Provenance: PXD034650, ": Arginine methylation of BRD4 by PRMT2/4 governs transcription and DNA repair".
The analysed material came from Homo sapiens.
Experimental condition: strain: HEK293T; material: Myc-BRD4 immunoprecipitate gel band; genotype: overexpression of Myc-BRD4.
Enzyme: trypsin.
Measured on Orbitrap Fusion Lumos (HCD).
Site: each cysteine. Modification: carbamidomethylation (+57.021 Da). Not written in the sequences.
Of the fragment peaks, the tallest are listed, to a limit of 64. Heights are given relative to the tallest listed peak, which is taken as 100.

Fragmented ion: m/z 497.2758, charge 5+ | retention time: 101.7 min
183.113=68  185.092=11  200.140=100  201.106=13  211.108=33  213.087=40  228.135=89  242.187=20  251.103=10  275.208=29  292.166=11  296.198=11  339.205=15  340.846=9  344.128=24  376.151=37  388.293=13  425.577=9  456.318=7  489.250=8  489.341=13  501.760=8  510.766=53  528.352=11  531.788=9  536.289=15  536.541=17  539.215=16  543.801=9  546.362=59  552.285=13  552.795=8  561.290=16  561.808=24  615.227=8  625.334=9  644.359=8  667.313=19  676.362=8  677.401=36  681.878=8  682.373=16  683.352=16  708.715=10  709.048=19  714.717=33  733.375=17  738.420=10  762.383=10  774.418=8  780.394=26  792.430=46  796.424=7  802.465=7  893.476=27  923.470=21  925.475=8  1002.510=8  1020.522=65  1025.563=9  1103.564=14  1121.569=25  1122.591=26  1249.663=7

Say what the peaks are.
185.092,PD-CO internal
200.140,a2
211.108,b2-NH3
213.087,PD internal
228.135,b2
242.187,KI internal
275.208,y2
292.166,YK internal
339.205,y6²⁺
340.846,y9³⁺
344.128,PMD internal
376.151,PDY internal
388.293,y3
456.318,IIKT internal
489.341,y4
501.760,y9-H2O²⁺
510.766,y9²⁺
528.352,y5-H2O
539.215,PDYY internal
546.362,y5
561.290,y10²⁺
625.334,y11²⁺
667.313,PDYYK internal
677.401,y6
681.878,y12²⁺
682.373,y17³⁺
714.717,y18³⁺
738.420,y13²⁺
774.418,y7-H2O
780.394,PDYYKI internal
792.430,y7
802.465,y14²⁺
923.470,y8
1002.510,y9-H2O
1020.522,y9
1121.569,y10
1249.663,y11

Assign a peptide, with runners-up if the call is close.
{"LNLPDYYKIIKTPMDMGTIKK": "99%"}

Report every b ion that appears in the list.
b2.

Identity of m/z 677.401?
The peak at m/z 677.401 is assigned to y6, which represents the last 6 residues (MGTIKK), charge 1+.

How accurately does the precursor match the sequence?
The calculated value is m/z 497.2748, and the resulting error is +2.0 ppm.